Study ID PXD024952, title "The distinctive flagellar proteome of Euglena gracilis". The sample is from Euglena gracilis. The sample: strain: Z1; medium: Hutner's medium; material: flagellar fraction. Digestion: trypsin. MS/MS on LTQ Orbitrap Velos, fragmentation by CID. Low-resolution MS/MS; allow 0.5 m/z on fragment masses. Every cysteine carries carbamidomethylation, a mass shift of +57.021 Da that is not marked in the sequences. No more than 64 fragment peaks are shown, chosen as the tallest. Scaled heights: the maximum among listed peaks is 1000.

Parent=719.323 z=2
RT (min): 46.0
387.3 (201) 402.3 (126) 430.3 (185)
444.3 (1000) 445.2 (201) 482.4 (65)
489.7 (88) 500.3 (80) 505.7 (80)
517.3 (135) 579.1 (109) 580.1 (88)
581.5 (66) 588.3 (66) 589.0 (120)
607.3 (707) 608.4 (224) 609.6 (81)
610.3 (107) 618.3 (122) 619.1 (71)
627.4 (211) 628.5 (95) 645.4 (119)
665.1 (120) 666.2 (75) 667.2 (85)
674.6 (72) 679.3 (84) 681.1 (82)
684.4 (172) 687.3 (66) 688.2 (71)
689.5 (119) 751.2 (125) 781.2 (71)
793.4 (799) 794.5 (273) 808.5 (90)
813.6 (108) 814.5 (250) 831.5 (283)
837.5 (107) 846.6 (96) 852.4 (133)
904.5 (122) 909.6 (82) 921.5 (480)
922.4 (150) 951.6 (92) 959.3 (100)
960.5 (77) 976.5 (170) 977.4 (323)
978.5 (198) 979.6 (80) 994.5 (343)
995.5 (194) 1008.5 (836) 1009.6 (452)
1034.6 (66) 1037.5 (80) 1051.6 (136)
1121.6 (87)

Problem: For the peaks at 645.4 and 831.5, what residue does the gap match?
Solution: The two peaks differ by 186.1; this matches tryptophan (W), residue mass 186.1.

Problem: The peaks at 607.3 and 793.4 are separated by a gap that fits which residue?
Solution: Observed difference: 186.1. Matching residue: tryptophan (W). Residue mass: 186.1.

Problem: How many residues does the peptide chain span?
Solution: It has 12 residues.

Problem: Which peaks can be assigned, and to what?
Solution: y3 +PDR at 387.3 | y4 +G at 444.3 | y5 +Y at 607.3 | y6 +W at 793.4 | y7 +Q at 921.5 | y8 +S at 1008.5 | y9 +L at 1121.6 | y10²⁺ +N at 618.3 | b4 at 430.3 | b5 +S at 517.3 | b6 +Q at 645.4 | b7 +W at 831.5 | b8 +Y at 994.5 | b9 +G at 1051.6 | y7-NH3 at 904.5 | b5-NH3 at 500.3 | b6-H2O at 627.4 | b7-NH3 at 814.5 | b8-H2O at 976.5 | b8-NH3 at 977.4 | a4 at 402.3 | y4 M+1 at 445.2 | y5 M+1 at 608.4 | b6-H2O M+1 at 628.5 | y6 M+1 at 794.5 | y7 M+1 at 922.4 | b8-NH3 M+1 at 978.5 | b8 M+1 at 995.5 | y8 M+1 at 1009.6

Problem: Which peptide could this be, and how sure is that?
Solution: SDNLSQWYGPDR (high, 99%)

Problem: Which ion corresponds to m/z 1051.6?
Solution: For m/z 1051.6, the assignment is b9: the first 9 residues (SDNLSQWYG), charge 1+.

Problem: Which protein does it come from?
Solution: Light harvesting chlorophyll a /b binding protein of PSII (LHCPII, Q39725), residues 128 to 139 (other genes whose proteins hold it: 3).